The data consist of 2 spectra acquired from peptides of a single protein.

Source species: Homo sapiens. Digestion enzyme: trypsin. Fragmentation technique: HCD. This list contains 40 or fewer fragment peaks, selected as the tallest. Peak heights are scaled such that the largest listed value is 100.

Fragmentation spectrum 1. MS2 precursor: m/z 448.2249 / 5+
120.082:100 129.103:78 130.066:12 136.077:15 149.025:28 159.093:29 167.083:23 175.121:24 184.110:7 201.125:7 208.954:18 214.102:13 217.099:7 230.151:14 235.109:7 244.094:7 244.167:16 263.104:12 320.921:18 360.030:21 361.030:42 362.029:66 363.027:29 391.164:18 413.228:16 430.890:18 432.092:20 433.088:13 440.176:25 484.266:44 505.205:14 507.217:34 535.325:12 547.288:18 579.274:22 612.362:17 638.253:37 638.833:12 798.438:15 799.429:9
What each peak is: y1+ = 175.121; y3+ = 413.228; y4+ = 484.266; y5+ = 612.362; y6+ = 798.438; b2+ = 263.104; b3+ = 391.164; b4+ = 505.205; a2+ = 235.109; immonium F = 120.082; immonium Y = 136.077; immonium W = 159.093
Likeliest peptide: FDQNLDTKWYQWKATHR
Estimated confidence: 99%

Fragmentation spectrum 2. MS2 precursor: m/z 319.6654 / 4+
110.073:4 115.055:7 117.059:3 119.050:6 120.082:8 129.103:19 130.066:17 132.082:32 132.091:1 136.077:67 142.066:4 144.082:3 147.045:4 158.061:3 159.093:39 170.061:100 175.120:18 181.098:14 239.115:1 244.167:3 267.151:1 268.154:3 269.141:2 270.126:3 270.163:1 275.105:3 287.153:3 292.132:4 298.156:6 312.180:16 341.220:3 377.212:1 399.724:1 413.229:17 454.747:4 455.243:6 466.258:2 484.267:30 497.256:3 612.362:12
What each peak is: y1+ = 175.120; y2+ = 312.180; y3+ = 413.229; y4+ = 484.267; y5+ = 612.362; y6++ = 399.724; y4-H2O+ = 466.258; y7-H2O++ = 454.747; y7-NH3++ = 455.243; int(TH) = 239.115; int(YQ) = 292.132; immonium H = 110.073; immonium Y = 136.077; immonium W = 159.093
Likeliest peptide: WYQWKATHR
Estimated confidence: 99%

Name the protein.
Cathepsin L2 (CTSV, O60911).

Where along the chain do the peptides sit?
FDQNLDTKWYQWKATHR (21-37), WYQWKATHR (29-37).

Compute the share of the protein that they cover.
The sequence coverage is 17 of 334 residues, equal to 5%.